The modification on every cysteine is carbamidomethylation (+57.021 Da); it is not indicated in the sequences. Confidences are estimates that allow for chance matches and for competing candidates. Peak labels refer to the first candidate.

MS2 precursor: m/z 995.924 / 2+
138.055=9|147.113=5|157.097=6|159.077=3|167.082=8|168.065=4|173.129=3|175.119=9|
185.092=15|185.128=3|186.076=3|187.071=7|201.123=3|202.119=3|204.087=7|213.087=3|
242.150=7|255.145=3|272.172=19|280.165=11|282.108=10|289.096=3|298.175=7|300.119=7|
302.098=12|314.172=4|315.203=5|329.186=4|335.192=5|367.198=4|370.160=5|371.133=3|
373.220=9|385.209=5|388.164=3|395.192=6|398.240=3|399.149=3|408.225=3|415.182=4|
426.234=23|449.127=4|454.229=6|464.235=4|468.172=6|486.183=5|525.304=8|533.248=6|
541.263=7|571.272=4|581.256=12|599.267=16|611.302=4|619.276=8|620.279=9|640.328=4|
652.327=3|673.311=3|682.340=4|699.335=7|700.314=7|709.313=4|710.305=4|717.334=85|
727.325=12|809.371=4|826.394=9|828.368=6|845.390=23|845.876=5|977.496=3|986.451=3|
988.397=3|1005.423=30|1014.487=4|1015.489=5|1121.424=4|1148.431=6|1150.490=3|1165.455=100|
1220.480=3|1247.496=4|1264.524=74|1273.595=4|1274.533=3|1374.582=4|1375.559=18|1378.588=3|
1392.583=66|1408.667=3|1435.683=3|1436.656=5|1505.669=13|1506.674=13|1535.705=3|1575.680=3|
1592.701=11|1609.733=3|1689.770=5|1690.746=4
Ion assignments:
mz,ion
175.12,y1 +R
272.17,y2 +P
373.22,y3 +T
533.25,y4 +C
620.28,y5 +S
717.33,y6 +P
845.39,y7 +Q
1005.42,y8 +C
1165.46,y9 +C
1264.52,y10 +V
1392.58,y11 +Q
1505.67,y12 +L
1592.70,y13 +S
187.07,b2 +GE
302.10,b3 +D
399.15,b4 +P
486.18,b5 +S
599.27,b6 +L
727.33,b7 +Q
826.39,b8 +V
255.15,y2-NH3
700.31,y6-NH3
828.37,y7-NH3
988.40,y8-NH3
1148.43,y9-NH3
1247.50,y10-NH3
1374.58,y11-H2O
1375.56,y11-NH3
1575.68,y13-NH3
468.17,b5-H2O
581.26,b6-H2O
709.31,b7-H2O
710.31,b7-NH3
809.37,b8-NH3
159.08,a2
571.27,a6
699.34,a7
157.10,int(PS-CO)
167.08,int(PS-H2O)
173.13,int(SL-CO)
185.09,int(PS)
201.12,int(SL)
213.09,int(DP)
242.15,int(LQ)
280.17,int(PSL-H2O)
282.11,int(DPS-H2O)
289.10,int(CQ)
298.18,int(PSL)
300.12,int(DPS)
388.16,int(QVC)
426.23,int(PSLQ)
449.13,int(CCQ)
525.30,int(PSLQV)
1506.67,y12 isotope
Likeliest peptide: GEDPSLQVCCQPSCTPR, 99%
Mods: only the fixed ones | Calculated mass: 1989.8343 Da | Bond coverage: 15 of 16 | Order not fixed by the main ion series: G1-E2

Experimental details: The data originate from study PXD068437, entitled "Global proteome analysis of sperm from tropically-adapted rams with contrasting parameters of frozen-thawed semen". This sample is of Ovis aries origin. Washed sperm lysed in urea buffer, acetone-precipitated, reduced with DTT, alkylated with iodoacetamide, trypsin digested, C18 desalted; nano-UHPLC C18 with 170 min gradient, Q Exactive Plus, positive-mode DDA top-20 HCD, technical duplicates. Proteins were subjected to digestion with trypsin. The experiment used Q Exactive Plus as its mass spectrometer.